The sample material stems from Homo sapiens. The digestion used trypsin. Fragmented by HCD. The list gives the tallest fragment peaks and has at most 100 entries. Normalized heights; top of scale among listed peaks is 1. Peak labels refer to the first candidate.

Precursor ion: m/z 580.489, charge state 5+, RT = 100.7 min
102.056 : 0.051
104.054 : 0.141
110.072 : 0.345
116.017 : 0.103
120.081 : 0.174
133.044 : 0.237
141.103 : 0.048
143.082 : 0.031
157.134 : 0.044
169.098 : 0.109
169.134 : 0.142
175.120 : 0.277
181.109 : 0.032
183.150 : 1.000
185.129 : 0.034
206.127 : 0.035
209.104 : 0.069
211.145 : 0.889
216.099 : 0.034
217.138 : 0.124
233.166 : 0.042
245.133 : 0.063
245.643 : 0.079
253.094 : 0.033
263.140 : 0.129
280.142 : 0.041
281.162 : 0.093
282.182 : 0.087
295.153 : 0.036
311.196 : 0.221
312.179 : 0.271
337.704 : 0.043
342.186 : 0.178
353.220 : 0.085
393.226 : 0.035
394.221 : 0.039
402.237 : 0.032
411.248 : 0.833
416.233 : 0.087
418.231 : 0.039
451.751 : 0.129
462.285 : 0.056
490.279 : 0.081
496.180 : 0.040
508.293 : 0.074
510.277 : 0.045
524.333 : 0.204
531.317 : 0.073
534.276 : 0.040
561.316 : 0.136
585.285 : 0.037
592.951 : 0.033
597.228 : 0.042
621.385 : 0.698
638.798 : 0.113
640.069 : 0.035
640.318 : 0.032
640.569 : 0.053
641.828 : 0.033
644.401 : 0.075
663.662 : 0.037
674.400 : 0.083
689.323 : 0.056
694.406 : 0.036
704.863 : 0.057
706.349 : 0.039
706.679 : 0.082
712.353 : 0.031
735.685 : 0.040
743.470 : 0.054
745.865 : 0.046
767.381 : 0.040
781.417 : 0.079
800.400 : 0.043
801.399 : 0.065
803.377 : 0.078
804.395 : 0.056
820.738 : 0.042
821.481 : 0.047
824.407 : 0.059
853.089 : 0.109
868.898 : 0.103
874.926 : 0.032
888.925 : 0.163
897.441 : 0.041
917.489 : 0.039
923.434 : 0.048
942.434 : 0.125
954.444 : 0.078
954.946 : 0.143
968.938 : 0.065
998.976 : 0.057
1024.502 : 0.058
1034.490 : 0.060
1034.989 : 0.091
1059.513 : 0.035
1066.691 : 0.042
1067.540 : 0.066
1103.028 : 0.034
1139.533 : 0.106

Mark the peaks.
175.120,y1 +R
312.179,y2 +H
411.248,y3 +V
206.127,y3^2+
524.333,y4 +I
621.385,y5 +P
311.196,y5^2+
781.417,y6 +C[Carbamidomethyl]
1024.502,y8 +NE
1139.533,y9 +D
638.798,y10^2+ +H
689.323,y11^2+ +T
745.865,y12^2+ +I
803.377,y13^2+ +D
868.898,y14^2+ +M
942.434,y15^2+ +F
998.976,y16^2+ +L
1034.490,y17^2+ +A
1103.028,y18^2+ +H
735.685,y18^3+
820.738,y21^3+ +AIA
853.089,y22^3+ +P
211.145,b2 +PL
342.186,b3 +M
510.277,b5 +PA
416.233,b8^2+ +IAH
451.751,b9^2+ +A
508.293,b10^2+ +L
704.863,b13^2+ +FMD
663.662,b18^3+
1059.513,b19^2+ +E
706.679,b19^3+
295.153,y2-NH3
394.221,y3-NH3
183.150,a2
141.103,internal-PA-CO
157.134,internal-AI-CO
169.098,internal-PA
181.109,internal-AH-CO
185.129,internal-AI
209.104,internal-AH
217.138,internal-LM-CO
245.133,internal-LM
253.094,internal-HD
280.142,internal-AHA
282.182,internal-PAI
353.220,internal-PAIA
393.226,internal-AIAH
490.279,internal-PAIAH
496.180,internal-HDNE
561.316,internal-PAIAHA
102.056,immonium E
104.054,immonium M
110.072,immonium H
120.081,immonium F
133.044,immonium C(cam)
1034.989,y17^2+ isotope

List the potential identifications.
PLMPAIAHALFMDITHDNEC[Carbamidomethyl]PIVHR
Probability correct: 99%
Other contenders: -

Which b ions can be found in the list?
b2, b3, b5, b8, b9, b10, b13, b18 and b19.